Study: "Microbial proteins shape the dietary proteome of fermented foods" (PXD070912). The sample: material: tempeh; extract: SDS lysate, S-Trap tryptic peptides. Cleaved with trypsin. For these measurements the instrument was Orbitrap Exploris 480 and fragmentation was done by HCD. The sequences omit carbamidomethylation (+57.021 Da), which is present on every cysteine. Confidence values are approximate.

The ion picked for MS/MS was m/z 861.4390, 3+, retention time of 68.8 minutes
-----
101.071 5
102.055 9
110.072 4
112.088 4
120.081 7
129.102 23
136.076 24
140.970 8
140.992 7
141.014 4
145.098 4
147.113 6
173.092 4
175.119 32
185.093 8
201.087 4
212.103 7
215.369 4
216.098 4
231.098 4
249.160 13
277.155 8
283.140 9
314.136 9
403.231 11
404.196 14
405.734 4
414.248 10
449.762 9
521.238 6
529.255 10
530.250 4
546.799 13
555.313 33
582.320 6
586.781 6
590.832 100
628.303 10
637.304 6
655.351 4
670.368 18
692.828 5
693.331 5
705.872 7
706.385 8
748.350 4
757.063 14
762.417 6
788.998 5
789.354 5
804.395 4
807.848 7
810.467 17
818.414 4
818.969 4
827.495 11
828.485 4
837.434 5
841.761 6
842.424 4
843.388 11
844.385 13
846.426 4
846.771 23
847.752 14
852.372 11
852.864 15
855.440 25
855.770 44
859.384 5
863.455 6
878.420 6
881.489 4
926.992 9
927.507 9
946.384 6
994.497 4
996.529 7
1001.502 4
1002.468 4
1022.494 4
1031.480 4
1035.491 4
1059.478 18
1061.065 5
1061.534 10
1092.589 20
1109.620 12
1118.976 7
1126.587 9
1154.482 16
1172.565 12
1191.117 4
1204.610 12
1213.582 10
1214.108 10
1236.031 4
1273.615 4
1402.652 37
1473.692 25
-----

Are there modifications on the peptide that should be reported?
Yes, this peptide has acetylation on the N-terminus.

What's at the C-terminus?
The residue is arginine (R).

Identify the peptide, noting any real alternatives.
(+42.01)-AAEMERESLITEAPNAPVTAQRR - firm, 99%

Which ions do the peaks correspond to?
175.119: y_1
827.495: y_7
414.248: y_7²⁺
449.762: y_8²⁺
1109.620: y_10
555.313: y_10²⁺
590.832: y_11²⁺
655.351: y_12²⁺
705.872: y_13²⁺
762.417: y_14²⁺
818.969: y_15²⁺
926.992: y_17²⁺
757.063: y_20³⁺
185.093: b_2
314.136: b_3
946.384: b_8
1059.478: b_9
530.250: b_9²⁺
1172.565: b_10
586.781: b_10²⁺
1273.615: b_11
637.304: b_11²⁺
1402.652: b_12
1473.692: b_13
878.420: b_16²⁺
1204.610: b_22²⁺
810.467: y_7-NH3
405.734: y_7-NH3²⁺
881.489: y_8-NH3
1092.589: y_10-NH3
546.799: y_10-NH3²⁺
582.320: y_11-NH3²⁺
996.529: y_18-NH3²⁺
1061.065: y_19-NH3²⁺
1126.587: y_20-NH3²⁺
1191.117: y_21-NH3²⁺
521.238: b_9-H2O²⁺
628.303: b_11-H2O²⁺
692.828: b_12-H2O²⁺
1031.480: a_9
855.440: p-H2O³⁺
855.770: p-NH3³⁺
145.098: TA-CO internal
173.092: TA internal
201.087: AE internal
212.103: PN internal
231.098: TE internal
283.140: APN internal
101.071: imm Q
102.055: imm E
112.088: imm R-NH3
693.331: b_12-H2O²⁺+i